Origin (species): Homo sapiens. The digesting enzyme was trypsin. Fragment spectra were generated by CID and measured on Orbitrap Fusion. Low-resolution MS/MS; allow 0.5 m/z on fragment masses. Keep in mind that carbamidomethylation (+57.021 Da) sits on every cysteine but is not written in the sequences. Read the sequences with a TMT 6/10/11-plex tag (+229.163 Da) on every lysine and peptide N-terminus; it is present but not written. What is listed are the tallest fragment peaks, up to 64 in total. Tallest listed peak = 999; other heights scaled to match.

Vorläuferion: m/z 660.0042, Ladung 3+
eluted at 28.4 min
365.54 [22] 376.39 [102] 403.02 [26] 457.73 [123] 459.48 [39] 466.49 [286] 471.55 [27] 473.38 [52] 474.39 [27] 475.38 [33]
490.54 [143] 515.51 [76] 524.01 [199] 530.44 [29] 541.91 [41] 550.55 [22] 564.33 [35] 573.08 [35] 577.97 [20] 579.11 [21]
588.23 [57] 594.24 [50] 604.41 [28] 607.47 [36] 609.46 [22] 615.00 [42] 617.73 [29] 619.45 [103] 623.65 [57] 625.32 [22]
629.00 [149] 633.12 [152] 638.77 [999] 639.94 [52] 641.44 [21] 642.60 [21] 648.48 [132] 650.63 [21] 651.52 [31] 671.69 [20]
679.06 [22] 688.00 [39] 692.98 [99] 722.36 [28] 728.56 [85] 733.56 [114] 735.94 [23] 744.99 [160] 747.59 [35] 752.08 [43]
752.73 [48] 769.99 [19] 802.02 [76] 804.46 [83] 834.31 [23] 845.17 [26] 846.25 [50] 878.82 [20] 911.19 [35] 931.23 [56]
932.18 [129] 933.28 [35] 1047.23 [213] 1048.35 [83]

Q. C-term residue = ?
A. Lysine, i.e. K.

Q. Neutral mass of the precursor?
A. 1976.991 Da = 3 × (m/z − 1.00728).

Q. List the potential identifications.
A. TESWAQDPSQENK
Estimated confidence: 99%

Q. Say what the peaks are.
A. y1+ at 376.39 | y6++ at 466.49 | y2+ at 490.54 | y7++ at 524.01 | y3+ at 619.45 | b4+ at 733.56 | b11++ at 744.99 | y4+ at 747.59 | b5+ at 804.46

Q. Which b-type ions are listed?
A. b4, b5 and b11.

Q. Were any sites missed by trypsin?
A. Zero missed sites.

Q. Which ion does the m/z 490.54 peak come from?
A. m/z: 490.54 | Ion: y2+ | Description: the last 2 residues (NK), charge 1+